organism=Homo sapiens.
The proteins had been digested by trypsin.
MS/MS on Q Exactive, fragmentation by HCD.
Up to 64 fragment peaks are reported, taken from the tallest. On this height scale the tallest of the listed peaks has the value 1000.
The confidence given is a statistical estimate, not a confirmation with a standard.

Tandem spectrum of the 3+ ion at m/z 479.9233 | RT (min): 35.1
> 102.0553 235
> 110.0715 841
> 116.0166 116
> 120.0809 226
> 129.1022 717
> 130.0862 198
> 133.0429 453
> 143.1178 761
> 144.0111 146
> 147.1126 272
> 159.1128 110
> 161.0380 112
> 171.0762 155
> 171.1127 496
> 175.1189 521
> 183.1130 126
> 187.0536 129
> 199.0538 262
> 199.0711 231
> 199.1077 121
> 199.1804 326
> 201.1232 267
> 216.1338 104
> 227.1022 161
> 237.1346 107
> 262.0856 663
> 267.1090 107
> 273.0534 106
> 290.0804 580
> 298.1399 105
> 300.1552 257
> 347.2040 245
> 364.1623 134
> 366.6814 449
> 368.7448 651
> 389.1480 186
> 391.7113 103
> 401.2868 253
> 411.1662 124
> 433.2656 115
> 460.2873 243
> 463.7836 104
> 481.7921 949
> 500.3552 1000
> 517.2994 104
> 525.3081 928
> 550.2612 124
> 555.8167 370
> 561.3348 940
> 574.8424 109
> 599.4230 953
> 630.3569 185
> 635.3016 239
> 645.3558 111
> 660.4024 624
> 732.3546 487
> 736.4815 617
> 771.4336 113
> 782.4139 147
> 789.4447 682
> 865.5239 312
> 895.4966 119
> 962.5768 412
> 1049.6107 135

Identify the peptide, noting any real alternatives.
C(+57.02)EVSPEHVVLLR (99%)

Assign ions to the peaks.
175.1189 y1, 401.2868 y3, 500.3552 y4, 599.4230 y5, 736.4815 y6, 368.7448 y6^2+, 865.5239 y7, 433.2656 y7^2+, 962.5768 y8, 481.7921 y8^2+, 1049.6107 y9, 525.3081 y9^2+, 574.8424 y10^2+, 290.0804 b2, 389.1480 b3, 630.3569 y11-H2O^2+, 411.1662 b7-H2O^2+, 133.0429 a1, 262.0856 a2, 199.1077 int. PE-CO, 227.1022 int. PE, 237.1346 int. HV, 267.1090 int. EH, 364.1623 int. PEH, 102.0553 E immonium, 110.0715 H immonium
Probably co-isolated: GLEVTITAR (2+), giving 171.1127 b2, 300.1552 b3, 347.2040 y3, 460.2873 y4, 561.3348 y5, 660.4024 y6, 789.4447 y7